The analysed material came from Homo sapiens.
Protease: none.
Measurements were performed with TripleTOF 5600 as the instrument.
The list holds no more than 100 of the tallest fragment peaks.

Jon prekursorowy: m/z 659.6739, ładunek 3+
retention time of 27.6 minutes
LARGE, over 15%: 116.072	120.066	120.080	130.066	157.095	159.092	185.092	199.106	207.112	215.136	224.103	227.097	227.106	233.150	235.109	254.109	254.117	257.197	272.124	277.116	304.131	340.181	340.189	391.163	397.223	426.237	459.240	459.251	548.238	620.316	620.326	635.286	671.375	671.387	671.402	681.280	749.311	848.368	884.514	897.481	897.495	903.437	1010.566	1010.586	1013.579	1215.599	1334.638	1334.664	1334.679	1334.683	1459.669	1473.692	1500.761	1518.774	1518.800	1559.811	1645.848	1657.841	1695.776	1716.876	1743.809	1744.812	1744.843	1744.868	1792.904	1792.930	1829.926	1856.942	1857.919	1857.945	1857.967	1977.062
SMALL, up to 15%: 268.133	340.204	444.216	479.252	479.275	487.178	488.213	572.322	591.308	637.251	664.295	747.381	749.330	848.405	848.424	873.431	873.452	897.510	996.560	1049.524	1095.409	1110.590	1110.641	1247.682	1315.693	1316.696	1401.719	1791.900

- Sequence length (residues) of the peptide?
  Residues: 17.

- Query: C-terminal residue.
  Threonine, i.e. T.

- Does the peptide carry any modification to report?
  None to report.

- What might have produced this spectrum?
  SPSSFENVKEKWVPEIT
Certainty: high, 99%

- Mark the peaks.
  - a2, 157.095
- b2, 185.092
- y4, 459.240
- immonium F, 120.080
- y1, 120.066
- b16, 1857.945
- y2, 233.150
- b13, 1518.774
- int PEI, 340.189
- b3, 272.124
- y15, 1792.904
- b3-H2O, 254.117
- y2-H2O, 215.136
- a15, 1716.876
- b15, 1744.843
- immonium W, 159.092
- a16, 1829.926
- int FEN, 391.163
- b13-H2O, 1500.761
- b11-H2O, 1215.599
- b8, 848.368
- b7, 749.311
- int PSSFE, 548.238
- int KEKW, 572.322
- b5-H2O, 488.213

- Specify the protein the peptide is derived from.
  Cell division control protein 42 homolog (CDC42, P60953), residues 86 to 102.

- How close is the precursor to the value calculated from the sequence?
  +5.4 ppm, based on a calculated m/z of 659.6703.

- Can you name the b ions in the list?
  b2, b3, b7, b8, b13, b15 and b16.